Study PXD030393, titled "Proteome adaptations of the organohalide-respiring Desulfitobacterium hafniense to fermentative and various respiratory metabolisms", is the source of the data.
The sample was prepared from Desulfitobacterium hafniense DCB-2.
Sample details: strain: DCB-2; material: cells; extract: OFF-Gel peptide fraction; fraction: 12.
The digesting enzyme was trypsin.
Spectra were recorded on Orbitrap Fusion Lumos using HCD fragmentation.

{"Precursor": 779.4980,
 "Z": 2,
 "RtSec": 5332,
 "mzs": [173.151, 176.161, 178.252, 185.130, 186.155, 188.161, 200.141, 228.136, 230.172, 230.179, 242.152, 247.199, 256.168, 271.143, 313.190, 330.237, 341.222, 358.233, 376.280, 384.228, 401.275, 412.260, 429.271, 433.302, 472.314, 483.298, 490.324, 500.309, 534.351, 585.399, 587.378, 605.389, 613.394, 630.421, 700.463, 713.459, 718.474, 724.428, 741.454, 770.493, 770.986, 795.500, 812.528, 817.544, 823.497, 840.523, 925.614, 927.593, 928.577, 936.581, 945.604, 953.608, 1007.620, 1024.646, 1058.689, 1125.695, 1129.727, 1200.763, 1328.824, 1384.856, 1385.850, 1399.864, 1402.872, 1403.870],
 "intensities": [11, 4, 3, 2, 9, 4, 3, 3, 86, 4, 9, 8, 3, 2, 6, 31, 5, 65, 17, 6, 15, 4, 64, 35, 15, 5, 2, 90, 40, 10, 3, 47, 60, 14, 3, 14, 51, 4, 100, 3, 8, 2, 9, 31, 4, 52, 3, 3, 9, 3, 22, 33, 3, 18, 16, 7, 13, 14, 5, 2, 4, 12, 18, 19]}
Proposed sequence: [TMT6plex]-QAALQVLATGK[TMT6plex] (confidence 99%)
Elemental formula: C64[13C]8H126N16[15N]2O19; Calculated mass: 1556.9656 Da; Error: +10.2 ppm; Matched intensity: 89%; Backbone bonds with an ion: 10 of 10; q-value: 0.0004; From protein: Xanthine dehydrogenase (Dhaf_3138, B8G0A0); Position in protein: 62-72; Neutral mass: 1556.981 Da; Order taken from the database: none
What each peak is: 376.280: y1, 433.302: y2, 534.351: y3, 605.389: y4, 718.474: y5, 817.544: y6, 945.604: y7, 1058.689: y8, 1129.727: y9, 1200.763: y10, 358.233: b1, 429.271: b2, 500.309: b3, 613.394: b4, 741.454: b5, 840.523: b6, 953.608: b7, 1024.646: b8, 1125.695: b9, 587.378: y4-H2O, 700.463: y5-H2O, 927.593: y7-H2O, 928.577: y7-NH3, 724.428: b5-NH3, 823.497: b6-NH3, 936.581: b7-NH3, 1007.620: b8-NH3, 330.237: a1, 401.275: a2, 472.314: a3, 585.399: a4, 713.459: a5, 812.528: a6, 925.614: a7, 770.493: p-H2O^2+, 770.986: p-NH3^2+, 185.130: int. AL, 200.141: int. QV-CO, 228.136: int. QV, 242.152: int. LQ, 256.168: int. AAL, 313.190: int. ALQ, 341.222: int. LQV, 384.228: int. AALQ, 412.260: int. ALQV, 230.172: cleaved tag